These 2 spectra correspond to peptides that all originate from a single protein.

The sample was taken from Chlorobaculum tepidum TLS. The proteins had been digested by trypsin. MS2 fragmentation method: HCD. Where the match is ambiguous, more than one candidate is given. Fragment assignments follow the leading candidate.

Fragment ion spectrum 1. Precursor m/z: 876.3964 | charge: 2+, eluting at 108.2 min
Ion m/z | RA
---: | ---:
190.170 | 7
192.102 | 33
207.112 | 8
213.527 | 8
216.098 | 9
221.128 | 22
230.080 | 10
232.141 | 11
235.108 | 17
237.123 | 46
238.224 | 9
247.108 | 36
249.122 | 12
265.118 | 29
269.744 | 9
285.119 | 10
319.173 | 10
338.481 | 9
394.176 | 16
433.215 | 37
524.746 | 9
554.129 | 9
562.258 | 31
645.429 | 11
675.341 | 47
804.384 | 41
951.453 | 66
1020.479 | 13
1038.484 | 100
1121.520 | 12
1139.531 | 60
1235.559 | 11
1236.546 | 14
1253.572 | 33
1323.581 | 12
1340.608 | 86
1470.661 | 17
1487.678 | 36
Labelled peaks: internal FS-CO = 207.112, internal NT = 216.098, internal TF-CO = 221.128, y2 = 232.141, internal FS = 235.108, a2 = 237.123, b2-H2O = 247.108, internal TF = 249.122, b2 = 265.118, y3 = 319.173, b3-H2O = 394.176, y4 = 433.215, y5 = 562.258, y6 = 675.341, y7 = 804.384, y8 = 951.453, y9-H2O = 1020.479, y9 = 1038.484, y10-H2O = 1121.520, y10 = 1139.531, y11-H2O = 1235.559, y11-NH3 = 1236.546, y11 = 1253.572, y12-NH3 = 1323.581, y12 = 1340.608, y13-NH3 = 1470.661, y13 = 1487.678
Match: YTFSNTSFELENSGR
ID confidence: 0.99

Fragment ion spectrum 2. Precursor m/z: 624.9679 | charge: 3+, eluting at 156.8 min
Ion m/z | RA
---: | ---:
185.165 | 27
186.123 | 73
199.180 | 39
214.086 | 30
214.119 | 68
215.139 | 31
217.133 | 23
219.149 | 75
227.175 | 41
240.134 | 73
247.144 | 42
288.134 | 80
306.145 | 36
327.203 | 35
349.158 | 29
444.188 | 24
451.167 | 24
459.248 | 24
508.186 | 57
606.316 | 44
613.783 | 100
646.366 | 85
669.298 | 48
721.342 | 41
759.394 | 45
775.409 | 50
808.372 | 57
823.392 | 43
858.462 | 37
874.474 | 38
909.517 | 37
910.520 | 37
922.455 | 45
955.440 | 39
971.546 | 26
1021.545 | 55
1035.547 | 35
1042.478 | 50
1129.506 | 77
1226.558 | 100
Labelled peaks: b3-H2O = 288.134, b3 = 306.145, y3 = 459.248, y4 = 606.316, y10++ = 613.783, y11-H2O++ = 669.298, y5 = 721.342, y6 = 808.372, y7 = 955.440, y8 = 1042.478, y9 = 1129.506, y10 = 1226.558
Match: ASFVLEPSSFSDFHFR
ID confidence: 0.99

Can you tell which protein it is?
Translocation and assembly module TamB C-terminal domain-containing protein (CT0208, Q8KFW2).